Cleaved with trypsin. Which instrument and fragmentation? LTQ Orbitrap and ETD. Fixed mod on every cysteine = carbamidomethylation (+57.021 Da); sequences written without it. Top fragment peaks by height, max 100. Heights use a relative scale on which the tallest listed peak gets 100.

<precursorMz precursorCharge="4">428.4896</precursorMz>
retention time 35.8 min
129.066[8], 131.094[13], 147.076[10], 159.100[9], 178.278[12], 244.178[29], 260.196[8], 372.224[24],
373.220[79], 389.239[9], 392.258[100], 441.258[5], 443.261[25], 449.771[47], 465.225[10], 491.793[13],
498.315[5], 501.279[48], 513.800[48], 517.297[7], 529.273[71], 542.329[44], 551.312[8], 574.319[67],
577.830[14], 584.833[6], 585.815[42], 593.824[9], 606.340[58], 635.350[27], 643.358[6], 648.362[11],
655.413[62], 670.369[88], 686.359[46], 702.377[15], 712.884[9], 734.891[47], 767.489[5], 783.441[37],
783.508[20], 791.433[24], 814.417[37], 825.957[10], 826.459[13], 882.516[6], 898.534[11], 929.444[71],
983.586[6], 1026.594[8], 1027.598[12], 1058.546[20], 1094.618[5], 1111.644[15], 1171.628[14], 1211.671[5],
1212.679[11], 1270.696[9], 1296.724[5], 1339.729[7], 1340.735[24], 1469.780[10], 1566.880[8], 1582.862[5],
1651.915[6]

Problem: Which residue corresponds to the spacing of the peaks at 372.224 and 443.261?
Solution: The separation is 71.037, consistent with alanine (A) at residue mass 71.037.

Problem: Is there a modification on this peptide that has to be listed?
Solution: None to report.

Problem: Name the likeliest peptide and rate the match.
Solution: EKPAVLKDQQGQELK [secure]

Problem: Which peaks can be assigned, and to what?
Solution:
* 131.09 = z1
* 147.08 = c1
* 244.18 = z2
* 260.20 = y2
* 372.22 = c3
* 373.22 = z3
* 389.24 = y3
* 392.26 = c7^2+
* 443.26 = c4
* 449.77 = c8^2+
* 465.23 = z8^2+
* 501.28 = z4
* 513.80 = c9^2+
* 517.30 = y4
* 529.27 = z9^2+
* 542.33 = c5
* 574.32 = y5
* 577.83 = c10^2+
* 585.82 = z10^2+
* 606.34 = c11^2+
* 635.35 = z11^2+
* 655.41 = c6
* 670.37 = c12^2+
* 686.36 = z6
* 702.38 = y6
* 734.89 = c13^2+
* 783.44 = z14^2+
* 783.51 = c7
* 791.43 = c14^2+
* 814.42 = z7
* 898.53 = c8
* 929.44 = z8
* 1026.59 = c9
* 1058.55 = z9+H
* 1171.63 = z10+H
* 1211.67 = c11
* 1270.70 = z11+H
* 1339.73 = c12
* 1340.74 = z12
* 1566.88 = z14+H

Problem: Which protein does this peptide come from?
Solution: Oxidation resistance protein 1 (Oxr1, Q4KMM3), residues 471 to 485.